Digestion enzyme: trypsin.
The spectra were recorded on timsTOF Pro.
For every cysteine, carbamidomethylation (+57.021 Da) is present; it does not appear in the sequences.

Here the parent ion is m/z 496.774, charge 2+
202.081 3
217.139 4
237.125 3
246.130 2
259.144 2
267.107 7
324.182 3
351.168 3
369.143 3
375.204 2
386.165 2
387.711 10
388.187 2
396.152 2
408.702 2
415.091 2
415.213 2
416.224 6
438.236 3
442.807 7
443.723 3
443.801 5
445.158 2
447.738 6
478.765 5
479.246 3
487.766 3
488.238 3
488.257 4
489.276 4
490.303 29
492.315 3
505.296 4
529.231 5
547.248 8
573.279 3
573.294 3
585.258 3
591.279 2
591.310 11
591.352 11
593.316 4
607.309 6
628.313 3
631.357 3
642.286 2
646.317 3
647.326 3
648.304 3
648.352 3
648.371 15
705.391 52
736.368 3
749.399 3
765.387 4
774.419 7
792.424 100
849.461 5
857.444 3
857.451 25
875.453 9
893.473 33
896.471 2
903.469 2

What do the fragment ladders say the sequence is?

A precursor at m/z 496.774 with charge 2+ means a neutral mass of 991.533 Da.

y ladder, read from the C-terminal end, beginning with water plus a proton (19.018):
y? 490.303: +471.285 = an unassigned stretch
y? 591.352: +101.049 = T
y? 648.371: +57.019 = G
y? 705.391: +57.020 = G
y? 792.424: +87.033 = S
y? 893.473: +101.049 = T
Final y -> MH+: 99.07 = V

These singly charged ions give only part of the sequence: VTSGGT<gap 471.285>.

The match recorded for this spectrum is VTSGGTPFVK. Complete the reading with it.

PFVK weighs 471.285, for the gap of 471.285.
Total: 991.534 Da calculated, 991.533 Da from the precursor.

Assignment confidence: confident, 99%
Ion assignments:
y4	490.30
y5	591.35
y6	648.37
y7	705.39
y8	792.42
y9	893.47
y8-H2O	774.42
y8-H2O++	387.71
y9-H2O++	438.24
parent-H2O++	487.77
parent-NH3++	488.26
int(SGG)	202.08